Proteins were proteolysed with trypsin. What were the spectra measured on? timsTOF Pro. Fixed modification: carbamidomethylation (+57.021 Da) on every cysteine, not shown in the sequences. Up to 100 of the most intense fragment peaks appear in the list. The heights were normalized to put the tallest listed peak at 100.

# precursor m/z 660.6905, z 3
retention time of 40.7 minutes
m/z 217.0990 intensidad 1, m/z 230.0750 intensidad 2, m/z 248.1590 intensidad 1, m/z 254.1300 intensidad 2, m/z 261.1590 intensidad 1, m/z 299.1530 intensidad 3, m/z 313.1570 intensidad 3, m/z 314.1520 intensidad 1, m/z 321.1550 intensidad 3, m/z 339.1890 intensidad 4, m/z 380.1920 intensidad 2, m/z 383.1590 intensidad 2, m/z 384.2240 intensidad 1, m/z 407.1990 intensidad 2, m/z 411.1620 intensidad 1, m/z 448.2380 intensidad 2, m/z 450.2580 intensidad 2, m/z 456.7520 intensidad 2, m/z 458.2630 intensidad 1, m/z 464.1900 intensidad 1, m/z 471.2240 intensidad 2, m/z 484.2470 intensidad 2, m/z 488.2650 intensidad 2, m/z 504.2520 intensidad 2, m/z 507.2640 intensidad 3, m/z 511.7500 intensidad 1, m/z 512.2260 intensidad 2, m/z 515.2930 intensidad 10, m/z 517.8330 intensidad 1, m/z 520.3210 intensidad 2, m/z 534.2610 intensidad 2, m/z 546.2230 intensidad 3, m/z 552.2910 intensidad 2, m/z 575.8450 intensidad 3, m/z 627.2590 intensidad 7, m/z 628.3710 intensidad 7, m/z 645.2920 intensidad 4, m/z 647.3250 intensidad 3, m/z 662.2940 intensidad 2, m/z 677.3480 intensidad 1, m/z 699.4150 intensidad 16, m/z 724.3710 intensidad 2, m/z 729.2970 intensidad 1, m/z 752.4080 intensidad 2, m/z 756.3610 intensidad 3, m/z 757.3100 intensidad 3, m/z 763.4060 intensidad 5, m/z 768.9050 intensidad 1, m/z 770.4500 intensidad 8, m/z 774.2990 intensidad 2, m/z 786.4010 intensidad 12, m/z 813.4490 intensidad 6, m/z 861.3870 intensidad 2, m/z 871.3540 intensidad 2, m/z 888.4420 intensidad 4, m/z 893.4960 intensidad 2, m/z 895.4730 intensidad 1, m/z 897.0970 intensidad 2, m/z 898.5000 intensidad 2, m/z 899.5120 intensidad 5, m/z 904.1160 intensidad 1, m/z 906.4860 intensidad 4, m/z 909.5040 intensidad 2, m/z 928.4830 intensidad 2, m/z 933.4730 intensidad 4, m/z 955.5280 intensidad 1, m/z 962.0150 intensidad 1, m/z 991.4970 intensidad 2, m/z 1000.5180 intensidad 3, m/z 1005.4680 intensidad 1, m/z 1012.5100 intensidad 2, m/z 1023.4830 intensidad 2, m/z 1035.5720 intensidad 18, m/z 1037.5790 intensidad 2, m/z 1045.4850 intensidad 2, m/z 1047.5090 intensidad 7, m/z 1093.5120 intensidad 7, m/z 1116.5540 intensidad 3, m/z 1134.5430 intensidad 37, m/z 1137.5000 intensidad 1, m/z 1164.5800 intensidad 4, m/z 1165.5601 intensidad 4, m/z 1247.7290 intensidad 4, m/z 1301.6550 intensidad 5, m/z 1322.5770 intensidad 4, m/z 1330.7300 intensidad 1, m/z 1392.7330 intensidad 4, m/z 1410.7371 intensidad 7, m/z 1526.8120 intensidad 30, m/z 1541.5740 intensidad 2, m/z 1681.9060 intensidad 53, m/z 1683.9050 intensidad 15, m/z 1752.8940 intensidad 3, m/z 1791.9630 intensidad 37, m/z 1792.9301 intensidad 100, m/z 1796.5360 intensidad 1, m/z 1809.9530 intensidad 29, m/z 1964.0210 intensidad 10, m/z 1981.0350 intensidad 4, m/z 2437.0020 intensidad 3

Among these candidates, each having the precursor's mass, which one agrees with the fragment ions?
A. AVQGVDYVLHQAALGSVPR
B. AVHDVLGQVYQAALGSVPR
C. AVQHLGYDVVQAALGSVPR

A = AVQGVDYVLHQAALGSVPR. b and y ions with a match: 11 for A, 7 for B and 8 for C.

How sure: 0.99
Interpreted peaks: 458.26: y4; 515.29: y5 +G; 628.37: y6 +L; 699.42: y7 +A; 770.45: y8 +A; 898.50: y9 +Q; 1035.57: y10 +H; 1247.73: y12 +VL; 763.41: y14++ +DY; 1681.91: y16 +GV; 1809.95: y17 +Q; 1791.96: y17-H2O; 1792.93: y17-NH3; 928.48: b9-NH3; 384.22: VQGV internal